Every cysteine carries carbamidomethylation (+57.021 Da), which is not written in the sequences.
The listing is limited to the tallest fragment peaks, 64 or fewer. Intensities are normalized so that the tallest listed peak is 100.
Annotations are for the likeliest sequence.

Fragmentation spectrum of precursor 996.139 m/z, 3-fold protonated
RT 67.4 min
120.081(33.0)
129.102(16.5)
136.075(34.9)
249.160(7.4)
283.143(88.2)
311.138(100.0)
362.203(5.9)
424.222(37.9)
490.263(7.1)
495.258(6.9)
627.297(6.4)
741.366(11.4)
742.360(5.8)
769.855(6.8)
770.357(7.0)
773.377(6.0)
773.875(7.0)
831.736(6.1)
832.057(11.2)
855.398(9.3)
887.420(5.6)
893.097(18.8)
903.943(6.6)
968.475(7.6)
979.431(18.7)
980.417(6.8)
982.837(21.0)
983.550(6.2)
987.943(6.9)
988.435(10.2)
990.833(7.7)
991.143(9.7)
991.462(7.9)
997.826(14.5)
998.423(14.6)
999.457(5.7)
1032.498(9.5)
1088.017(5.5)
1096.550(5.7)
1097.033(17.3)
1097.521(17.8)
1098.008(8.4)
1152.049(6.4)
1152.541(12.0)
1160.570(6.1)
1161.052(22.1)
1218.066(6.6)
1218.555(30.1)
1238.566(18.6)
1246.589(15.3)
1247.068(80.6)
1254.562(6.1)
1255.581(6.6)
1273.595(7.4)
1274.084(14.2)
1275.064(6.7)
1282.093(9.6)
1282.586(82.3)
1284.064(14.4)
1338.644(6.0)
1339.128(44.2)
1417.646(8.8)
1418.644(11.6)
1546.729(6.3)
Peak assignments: y3 +SQK at 362.203, y4 +Q at 490.263, y7 +GGH at 741.366, y9 +EQ[Deamidated] at 999.457, y11 +QQ at 1255.581, y12 +Y at 1418.644, y13 +K at 1546.729, y13 2+ at 773.875, y15 2+ +FL at 903.943, y16 2+ +E at 968.475, y17 2+ +Q at 1032.498, y18 2+ +E at 1097.033, y19 2+ +Q at 1161.052, y20 2+ +N at 1218.066, y21 2+ +G at 1246.589, y22 2+ +A at 1282.093, y23 2+ +L at 1338.644, b2 +FY at 311.138, b3 +L at 424.222, b4 +A at 495.258, b19 2+ at 1152.049, y1-H2O at 129.102, y11-NH3 at 1238.566, y18-H2O 2+ at 1088.017, y19-NH3 2+ at 1152.541, y22-NH3 2+ at 1273.595, a2 at 283.143, F immonium at 120.081, Y immonium at 136.075
Best candidate: FYLAGNQEQEFLKYQQEQ[Deamidated]GGHQSQK
P(correct): 0.85
Other candidates: FYLAGNQEQEFLKYQ[Deamidated]QEQGGHQSQK (0.05); FYLAGNQEQEFLKYQQ[Deamidated]EQGGHQSQK (0.05)
The site of the modification is ambiguous.
Modifications: deamidation on Q18 | Chemical formula: C132H192N36O44 | Explained intensity: 50% | Bonds covered: 17 of 24 | Measured neutral mass: 2985.395 Da

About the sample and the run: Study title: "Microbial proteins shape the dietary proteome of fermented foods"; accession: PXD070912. The sample was digested using trypsin. Acquisition details: instrument Orbitrap Exploris 480, fragmentation HCD.